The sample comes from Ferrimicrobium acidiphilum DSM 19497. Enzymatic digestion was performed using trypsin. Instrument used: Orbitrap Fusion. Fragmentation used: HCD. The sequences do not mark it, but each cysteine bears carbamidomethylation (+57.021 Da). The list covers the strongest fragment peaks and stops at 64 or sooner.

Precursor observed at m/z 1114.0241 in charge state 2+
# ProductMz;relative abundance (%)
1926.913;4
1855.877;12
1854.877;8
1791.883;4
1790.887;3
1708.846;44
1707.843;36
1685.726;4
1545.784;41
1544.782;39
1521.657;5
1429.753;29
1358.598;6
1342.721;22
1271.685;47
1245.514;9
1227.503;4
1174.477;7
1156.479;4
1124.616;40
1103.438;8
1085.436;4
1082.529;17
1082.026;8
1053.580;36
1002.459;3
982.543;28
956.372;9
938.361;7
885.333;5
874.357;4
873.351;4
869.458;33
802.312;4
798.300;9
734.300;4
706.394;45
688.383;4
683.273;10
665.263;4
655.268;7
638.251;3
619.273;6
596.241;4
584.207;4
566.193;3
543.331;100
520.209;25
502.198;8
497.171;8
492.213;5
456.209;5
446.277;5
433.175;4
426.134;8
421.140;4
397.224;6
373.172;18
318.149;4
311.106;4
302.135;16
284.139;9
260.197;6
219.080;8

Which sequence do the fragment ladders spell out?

Precursor m/z 1114.0241, charge 2+, neutral mass 2226.034 Da.

Here is the y series, read from the C-terminus and starting from water plus a proton (19.018):
y2 260.197: +241.179 = tentatively K + L/I, order unknown
y3 446.277: +186.080 = W
y4 543.331: +97.054 = P
y5 706.394: +163.063 = Y
y6 869.458: +163.064 = Y
y7 982.543: +113.085 = L/I
y8 1053.580: +71.037 = A
y9 1124.616: +71.036 = A
y10 1271.685: +147.069 = F
y11 1342.721: +71.036 = A
y12 1429.753: +87.032 = S
y13 1544.782: +115.029 = D
y14 1707.843: +163.061 = Y
y15 1854.877: +147.034 = M(+15.99)
Delta mass, final y ion to intact peptide (MH+): 372.16 = perhaps W + W

b ladder, starting at 1.007 for a proton, read from the N-terminus:
b 302.135: +301.128 = a gap, left open
b 373.172: +71.037 = A
b 520.209: +147.037 = M(+15.99)
b 683.273: +163.064 = Y
b 798.300: +115.027 = D
b 885.333: +87.033 = S
b 956.372: +71.039 = A
b 1103.438: +147.066 = F
b 1174.477: +71.039 = A
b 1245.514: +71.037 = A
b 1358.598: +113.084 = L/I
b 1521.657: +163.059 = Y

From these steps alone: (301.128 Da)AM[Oxidation]YDSAFAALYYPW(241.179 Da). L is written for L/I.

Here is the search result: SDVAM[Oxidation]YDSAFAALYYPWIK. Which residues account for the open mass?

301.128 = SDV (calculated 301.127)
241.179 = IK (calculated 241.179)
The peptide's calculated mass is 2226.034 Da.

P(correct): 99%
Peak assignments: 219.080 AM[Oxidation] internal, 260.197 y2, 284.139 PW internal, 302.135 b3, 311.106 M[Oxidation]Y internal, 318.149 VAM[Oxidation] internal, 373.172 b4, 397.224 PWI internal, 426.134 M[Oxidation]YD internal, 433.175 DVAM[Oxidation] internal, 446.277 y3, 456.209 b5-CH4SO, 492.213 a5, 497.171 AM[Oxidation]YD internal, 502.198 b5-H2O, 520.209 b5, 543.331 y4, 619.273 b6-CH4SO, 665.263 b6-H2O, 683.273 b6, 706.394 y5, 734.300 b7-CH4SO, 798.300 b7, 869.458 y6, 885.333 b8, 938.361 b9-H2O, 956.372 b9, 982.543 y7, 1053.580 y8, 1082.026 precursor-CH4SO++, 1082.529 precursor-CH4SO++ M+1, 1085.436 b10-H2O, 1103.438 b10, 1124.616 y9, 1174.477 b11, 1227.503 b12-H2O, 1245.514 b12, 1271.685 y10, 1342.721 y11, 1358.598 b13, 1429.753 y12, 1521.657 b14, 1544.782 y13, 1545.784 y13 M+1, 1707.843 y14, 1708.846 y14 M+1, 1790.887 y15-CH4SO, 1791.883 y15-CH4SO M+1, 1854.877 y15, 1855.877 y15 M+1